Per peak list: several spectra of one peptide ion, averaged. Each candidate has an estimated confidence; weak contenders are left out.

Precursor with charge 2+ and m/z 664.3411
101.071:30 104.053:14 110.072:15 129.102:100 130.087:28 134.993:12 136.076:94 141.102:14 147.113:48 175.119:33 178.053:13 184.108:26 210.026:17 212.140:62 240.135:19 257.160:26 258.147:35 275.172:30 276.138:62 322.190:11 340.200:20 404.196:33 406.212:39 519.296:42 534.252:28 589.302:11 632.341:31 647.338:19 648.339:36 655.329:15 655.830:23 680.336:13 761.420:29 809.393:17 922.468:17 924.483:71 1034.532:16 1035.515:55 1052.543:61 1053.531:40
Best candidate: M(+15.99)KQYLELMQK
Confidence in the match: near certain, 99%
Formula: C58H98N14O17S2 | Calculated monoisotopic mass: 1326.6676 Da | Bond coverage: 8 of 9 | From protein: Thymidylate synthase (thyA, P0A884) | Position in protein: 1-10 | Residues whose order the peaks leave open: M1-K2
Peak assignments: 101.071 -> imm Q | 104.053 -> imm M | 129.102 -> y1-H2O | 130.087 -> y1-NH3 | 136.076 -> imm Y | 147.113 -> y1 | 212.140 -> b2-CH4SO | 257.160 -> y2-H2O | 258.147 -> y2-NH3 | 275.172 -> y2 | 276.138 -> b2 | 340.200 -> b3-CH4SO | 404.196 -> b3 | 406.212 -> y3 | 519.296 -> y4 | 534.252 -> internal QYLE | 632.341 -> precursor-CH4SO^2+ | 648.339 -> y5 | 655.329 -> precursor-H2O^2+ | 655.830 -> precursor-NH3^2+ | 680.336 -> b5 | 761.420 -> y6 | 809.393 -> b6 | 922.468 -> b7 | 924.483 -> y7 | 1034.532 -> y8-H2O | 1052.543 -> y8 | 1053.531 -> y8 isotope

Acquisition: The sample was taken from Escherichia coli. Fragmentation technique: HCD.